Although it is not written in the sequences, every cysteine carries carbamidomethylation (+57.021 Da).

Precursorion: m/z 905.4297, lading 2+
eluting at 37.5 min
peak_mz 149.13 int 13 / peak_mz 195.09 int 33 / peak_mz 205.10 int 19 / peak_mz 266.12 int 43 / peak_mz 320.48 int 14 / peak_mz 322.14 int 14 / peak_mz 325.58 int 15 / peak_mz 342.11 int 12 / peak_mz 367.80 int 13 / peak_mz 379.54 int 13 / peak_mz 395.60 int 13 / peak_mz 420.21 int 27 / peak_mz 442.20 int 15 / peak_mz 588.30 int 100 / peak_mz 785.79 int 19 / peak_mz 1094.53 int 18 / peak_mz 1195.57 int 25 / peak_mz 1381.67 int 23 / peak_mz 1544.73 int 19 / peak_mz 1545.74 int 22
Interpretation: GHAYSVTGAETVNYQGR
Posterior probability: 90%
Elemental formula: C77H116N24O27
Calculated mass: 1808.8442 Da
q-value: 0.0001
Protein match: calpain-2 (LOC115597148, A0A671YQ70)
Position in protein: 261-277
Protein's organism: Sparus aurata
Measured neutral mass: 1808.845 Da
Fragment assignments:
266.12	b3
195.09	b2
1195.57	y11
1381.67	y13
1545.74	y14 isotope
1544.73	y14
1094.53	y10
322.14	AYS internal

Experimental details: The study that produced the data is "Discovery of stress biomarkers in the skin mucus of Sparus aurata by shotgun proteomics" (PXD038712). Species: Sparus aurata. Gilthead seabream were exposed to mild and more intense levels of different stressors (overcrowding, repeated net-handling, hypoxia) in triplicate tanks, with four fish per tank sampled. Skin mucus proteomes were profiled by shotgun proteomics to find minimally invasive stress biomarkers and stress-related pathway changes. Experimental condition: material: skin mucus; treatment: hypoxia. The digestion used trypsin. The spectra were recorded on Q Exactive.